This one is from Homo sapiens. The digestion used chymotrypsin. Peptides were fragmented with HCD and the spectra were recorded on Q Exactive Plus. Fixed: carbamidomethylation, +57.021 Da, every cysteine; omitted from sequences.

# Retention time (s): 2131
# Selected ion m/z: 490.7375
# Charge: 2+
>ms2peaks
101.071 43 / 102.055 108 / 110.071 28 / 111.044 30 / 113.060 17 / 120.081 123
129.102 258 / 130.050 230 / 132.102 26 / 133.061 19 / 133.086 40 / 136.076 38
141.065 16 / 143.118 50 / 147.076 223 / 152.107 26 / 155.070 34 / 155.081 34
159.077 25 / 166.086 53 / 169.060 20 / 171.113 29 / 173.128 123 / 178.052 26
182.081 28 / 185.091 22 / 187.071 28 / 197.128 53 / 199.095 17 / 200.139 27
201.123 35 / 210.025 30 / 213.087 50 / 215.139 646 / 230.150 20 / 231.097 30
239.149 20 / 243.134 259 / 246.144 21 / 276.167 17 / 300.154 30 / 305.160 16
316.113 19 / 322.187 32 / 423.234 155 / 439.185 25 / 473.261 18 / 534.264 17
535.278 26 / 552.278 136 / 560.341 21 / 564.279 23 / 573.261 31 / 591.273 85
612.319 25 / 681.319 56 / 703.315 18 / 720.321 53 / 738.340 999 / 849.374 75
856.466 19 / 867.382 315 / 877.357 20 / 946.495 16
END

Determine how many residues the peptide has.
The peptide has 8 residues.

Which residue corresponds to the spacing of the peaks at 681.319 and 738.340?
The two peaks differ by 57.021; this matches glycine (G), residue mass 57.021.

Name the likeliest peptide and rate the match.
LEGEETRF (confidence 0.99)

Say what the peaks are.
102.055 [imm E], 120.081 [imm F], 159.077 [int EG-CO], 166.086 [y1], 169.060 [int EG-H2O], 187.071 [int EG], 213.087 [int ET-H2O], 215.139 [a2], 231.097 [int ET], 243.134 [b2], 300.154 [b3], 305.160 [y2-NH3], 316.113 [int EGE], 322.187 [y2], 423.234 [y3], 534.264 [y4-H2O], 552.278 [y4], 681.319 [y5], 738.340 [y6], 849.374 [y7-H2O], 867.382 [y7]

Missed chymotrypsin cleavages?
1 found, after L1.

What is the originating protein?
Alpha-internexin (INA, Q16352), residues 400 to 407; it is shared, with other genes numbering 1.

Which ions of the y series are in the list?
y1, y2, y3, y4, y5, y6 and y7.

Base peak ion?
At m/z 738.340: y6, corresponding to the last 6 residues (GEETRF), charge 1+.